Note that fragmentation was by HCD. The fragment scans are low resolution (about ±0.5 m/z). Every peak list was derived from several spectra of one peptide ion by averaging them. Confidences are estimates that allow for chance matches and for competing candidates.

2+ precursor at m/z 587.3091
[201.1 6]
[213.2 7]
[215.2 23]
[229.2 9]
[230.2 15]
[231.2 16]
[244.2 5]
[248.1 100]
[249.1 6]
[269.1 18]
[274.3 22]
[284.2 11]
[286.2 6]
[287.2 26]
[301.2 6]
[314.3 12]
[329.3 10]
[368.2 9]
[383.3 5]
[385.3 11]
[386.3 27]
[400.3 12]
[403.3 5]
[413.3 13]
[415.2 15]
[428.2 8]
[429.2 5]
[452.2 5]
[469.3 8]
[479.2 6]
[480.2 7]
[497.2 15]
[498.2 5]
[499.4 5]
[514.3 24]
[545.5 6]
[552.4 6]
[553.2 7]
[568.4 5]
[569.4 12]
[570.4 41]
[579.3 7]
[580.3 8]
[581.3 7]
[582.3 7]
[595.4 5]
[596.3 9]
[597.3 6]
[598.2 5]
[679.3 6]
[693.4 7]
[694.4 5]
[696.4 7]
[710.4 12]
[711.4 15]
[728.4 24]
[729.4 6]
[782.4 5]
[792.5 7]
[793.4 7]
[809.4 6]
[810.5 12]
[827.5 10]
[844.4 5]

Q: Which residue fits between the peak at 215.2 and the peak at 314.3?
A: The gap amounts to 99.1; the matching residue is valine (V) at residue mass 99.1.

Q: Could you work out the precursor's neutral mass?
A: Taking the proton mass 1.00728 off the m/z and then multiplying by 2 gives 1172.604 Da.

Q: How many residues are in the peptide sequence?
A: Length: 11 residues.

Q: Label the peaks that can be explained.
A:
215.2 b2
230.2 y2-H2O
231.2 y2-NH3
248.1 y2
286.2 a3
314.3 b3
329.3 y3-H2O
400.3 a4
710.4 b7-H2O
711.4 b7-NH3
728.4 b7
809.4 b8-H2O
810.5 b8-NH3
827.5 b8

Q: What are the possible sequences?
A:
#1 TIVNGNEVVTQ [firm]